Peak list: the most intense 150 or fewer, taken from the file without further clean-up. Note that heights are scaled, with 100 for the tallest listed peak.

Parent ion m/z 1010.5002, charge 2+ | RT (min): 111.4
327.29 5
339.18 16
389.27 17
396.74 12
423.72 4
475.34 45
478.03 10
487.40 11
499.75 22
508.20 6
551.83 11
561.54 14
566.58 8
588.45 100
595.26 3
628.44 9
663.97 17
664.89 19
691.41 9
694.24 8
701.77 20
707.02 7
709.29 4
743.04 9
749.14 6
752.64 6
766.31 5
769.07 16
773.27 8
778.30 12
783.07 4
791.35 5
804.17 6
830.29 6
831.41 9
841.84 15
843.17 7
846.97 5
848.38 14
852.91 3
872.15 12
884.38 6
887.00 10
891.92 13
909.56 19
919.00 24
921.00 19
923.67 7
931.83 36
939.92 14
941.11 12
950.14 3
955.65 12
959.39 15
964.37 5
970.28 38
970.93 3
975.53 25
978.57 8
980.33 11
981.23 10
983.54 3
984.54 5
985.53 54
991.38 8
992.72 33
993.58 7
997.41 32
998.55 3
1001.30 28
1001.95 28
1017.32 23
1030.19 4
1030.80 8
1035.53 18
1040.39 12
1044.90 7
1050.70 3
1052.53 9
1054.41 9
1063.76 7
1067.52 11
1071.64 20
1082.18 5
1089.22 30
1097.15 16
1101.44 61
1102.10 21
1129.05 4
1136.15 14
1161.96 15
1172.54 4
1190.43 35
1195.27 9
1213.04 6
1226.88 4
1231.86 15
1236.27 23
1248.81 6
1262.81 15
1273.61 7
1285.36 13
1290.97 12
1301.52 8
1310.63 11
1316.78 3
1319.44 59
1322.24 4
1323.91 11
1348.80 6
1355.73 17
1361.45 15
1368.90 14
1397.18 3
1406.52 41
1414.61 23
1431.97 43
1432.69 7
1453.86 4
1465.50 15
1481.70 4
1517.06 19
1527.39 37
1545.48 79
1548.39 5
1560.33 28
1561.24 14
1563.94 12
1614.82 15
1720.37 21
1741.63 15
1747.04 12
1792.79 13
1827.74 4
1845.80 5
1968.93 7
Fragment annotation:
- b3, 389.27
- y4, 475.34
- y5, 588.45
- b7-H2O, 773.27
- b7, 791.35
- y7, 830.29
- b9-NH3, 959.39
- precursor-H2O++, 1001.30
- b10, 1089.22
- y10, 1101.44
- b11-H2O, 1172.54
- b11, 1190.43
- b12-H2O, 1301.52
- y12, 1316.78
- b12, 1319.44
- b13-H2O or y13-NH3, 1414.61
- y13, 1431.97
- b13, 1432.69
- b14, 1545.48
- b17-H2O, 1827.74
- b17, 1845.80
Top candidate: M(+15.99)IQAEDSQGLTEILSNVR
Certainty: 99%
Chemical formula: C83H142N24O32S; Theoretical neutral mass: 2018.9943 Da; Intensity explained: 29%; Bond coverage: 11 of 17; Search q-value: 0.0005; Source protein: Prephenate dehydrogenase (CPZ25_013970, A0A4P9CC05); Position in protein: 262-279; Protein's organism: Eubacterium maltosivorans

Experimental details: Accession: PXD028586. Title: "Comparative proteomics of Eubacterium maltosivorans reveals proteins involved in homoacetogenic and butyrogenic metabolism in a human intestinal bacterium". The sample originates from Eubacterium maltosivorans. Cells harvested at late exponential phase; in-stage-tip preparation with DTT reduction, acrylamide alkylation, on-tip trypsin digestion on C18 membranes; nanoLC-MS/MS on an LTQ-Orbitrap XL. Recorded for this sample: material: cells; time: late exponential phase. Enzyme: trypsin. The method of fragmentation was CID. Fragment masses are of low resolution, good to about 0.5 m/z.